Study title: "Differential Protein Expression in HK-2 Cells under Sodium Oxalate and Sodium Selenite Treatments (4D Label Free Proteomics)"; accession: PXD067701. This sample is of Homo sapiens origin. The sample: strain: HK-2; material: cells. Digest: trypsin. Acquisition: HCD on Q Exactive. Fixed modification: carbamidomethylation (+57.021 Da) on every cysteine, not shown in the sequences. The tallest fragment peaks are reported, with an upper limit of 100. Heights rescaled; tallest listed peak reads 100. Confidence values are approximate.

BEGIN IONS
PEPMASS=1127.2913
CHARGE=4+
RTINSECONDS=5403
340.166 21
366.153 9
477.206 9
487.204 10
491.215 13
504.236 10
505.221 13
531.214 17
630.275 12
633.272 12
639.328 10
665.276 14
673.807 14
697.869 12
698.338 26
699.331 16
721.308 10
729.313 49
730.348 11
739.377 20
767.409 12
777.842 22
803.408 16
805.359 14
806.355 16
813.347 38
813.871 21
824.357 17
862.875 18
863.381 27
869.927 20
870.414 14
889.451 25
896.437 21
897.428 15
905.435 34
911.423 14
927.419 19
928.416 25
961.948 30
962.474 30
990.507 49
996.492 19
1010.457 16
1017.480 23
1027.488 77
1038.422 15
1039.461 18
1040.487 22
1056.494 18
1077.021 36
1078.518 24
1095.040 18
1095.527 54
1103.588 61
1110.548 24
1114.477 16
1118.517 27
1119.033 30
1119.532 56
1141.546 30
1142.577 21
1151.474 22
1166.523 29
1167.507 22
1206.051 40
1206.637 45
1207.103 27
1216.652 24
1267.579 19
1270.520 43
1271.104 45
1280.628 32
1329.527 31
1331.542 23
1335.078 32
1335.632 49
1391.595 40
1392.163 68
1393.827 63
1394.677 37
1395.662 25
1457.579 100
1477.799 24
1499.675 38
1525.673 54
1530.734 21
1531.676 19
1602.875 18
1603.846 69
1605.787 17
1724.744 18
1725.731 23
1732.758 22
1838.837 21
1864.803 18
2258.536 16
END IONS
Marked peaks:
ion	m/z
y12	1530.73
y14 2+	869.93
y15 2+	905.44
y17 2+	1027.49
y18 2+	1077.02
y19 2+	1141.55
b5	531.21
b12	1329.53
b12 2+	665.28
b13	1457.58
b13 2+	729.31
b15 2+	813.35
b16	1724.74
b16 2+	862.88
y15-H2O 2+	896.44
b9-H2O 2+	491.22
b19-H2O 2+	1039.46
b31-NH3 2+	1725.73
int. EEEV	487.20
int. PAVLEE	639.33
b16 2+ 13C	863.38
Potential peptides:
#1 ADSQEPSHFDSQQPAVLEEEEVMIAHAHPQEVYNEYVPR (fairly high, 90%)
Modified residues: none | Chemical formula: C196H289N53O68S | Monoisotopic mass: 4505.0506 Da | Precursor mass error: +19.0 ppm | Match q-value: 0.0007 | Protein: Zinc transporter ZIP6 (SLC39A6, Q13433) | Taxon: Homo sapiens | Precursor neutral mass: 4505.136 Da